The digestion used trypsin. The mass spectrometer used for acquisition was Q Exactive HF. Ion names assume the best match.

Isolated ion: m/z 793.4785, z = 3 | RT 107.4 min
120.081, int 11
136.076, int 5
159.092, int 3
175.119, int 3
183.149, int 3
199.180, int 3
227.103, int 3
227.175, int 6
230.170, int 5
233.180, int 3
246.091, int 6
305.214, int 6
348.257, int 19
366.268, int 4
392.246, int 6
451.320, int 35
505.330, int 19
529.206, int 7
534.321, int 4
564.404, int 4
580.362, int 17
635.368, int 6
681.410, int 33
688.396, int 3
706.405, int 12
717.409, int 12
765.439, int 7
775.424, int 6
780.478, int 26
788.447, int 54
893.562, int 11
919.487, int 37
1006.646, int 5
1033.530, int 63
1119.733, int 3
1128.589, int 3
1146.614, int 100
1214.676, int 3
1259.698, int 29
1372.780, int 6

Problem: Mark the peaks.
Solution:
- 451.320: y1
- 580.362: y2
- 681.410: y3
- 780.478: y4
- 893.562: y5
- 1006.646: y6
- 1119.733: y7
- 392.246: b1
- 505.330: b2
- 717.409: b4
- 788.447: b5
- 919.487: b6
- 1033.530: b7
- 1146.614: b8
- 1259.698: b9
- 1372.780: b10
- 199.180: LI-CO internal
- 227.175: LI internal
- 246.091: MN internal
- 529.206: PDAMN internal
- 305.214: tag ion

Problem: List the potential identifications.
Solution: [TMTpro]-SIPDAMNLILLLVTEK[TMTpro], high

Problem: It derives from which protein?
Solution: Leucine-rich PPR motif-containing protein, mitochondrial (Lrpprc, Q5SGE0), residues 333 to 348.